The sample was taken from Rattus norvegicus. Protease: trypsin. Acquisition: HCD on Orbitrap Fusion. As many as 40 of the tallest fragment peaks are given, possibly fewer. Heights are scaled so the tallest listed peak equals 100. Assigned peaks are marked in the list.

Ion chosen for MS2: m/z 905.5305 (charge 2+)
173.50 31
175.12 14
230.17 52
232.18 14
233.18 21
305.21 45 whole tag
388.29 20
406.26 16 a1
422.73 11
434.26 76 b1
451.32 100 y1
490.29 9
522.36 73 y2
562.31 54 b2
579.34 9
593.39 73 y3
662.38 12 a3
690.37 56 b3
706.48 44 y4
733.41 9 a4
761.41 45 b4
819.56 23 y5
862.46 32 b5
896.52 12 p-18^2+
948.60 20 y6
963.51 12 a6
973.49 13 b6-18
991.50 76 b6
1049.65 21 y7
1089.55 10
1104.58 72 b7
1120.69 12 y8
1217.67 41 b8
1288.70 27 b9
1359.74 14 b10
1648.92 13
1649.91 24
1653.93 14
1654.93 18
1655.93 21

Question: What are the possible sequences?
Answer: [TMTpro]-EQQATELLAAK[TMTpro]
ID confidence: very high, 99%

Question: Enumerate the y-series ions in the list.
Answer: y1, y2, y3, y4, y5, y6, y7 and y8.

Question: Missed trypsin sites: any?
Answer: None present.

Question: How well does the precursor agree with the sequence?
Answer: The theoretical value, m/z 905.5319, yields a relative error of -1.6 ppm.

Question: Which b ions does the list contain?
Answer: b1, b2, b3, b4, b5, b6, b7, b8, b9 and b10.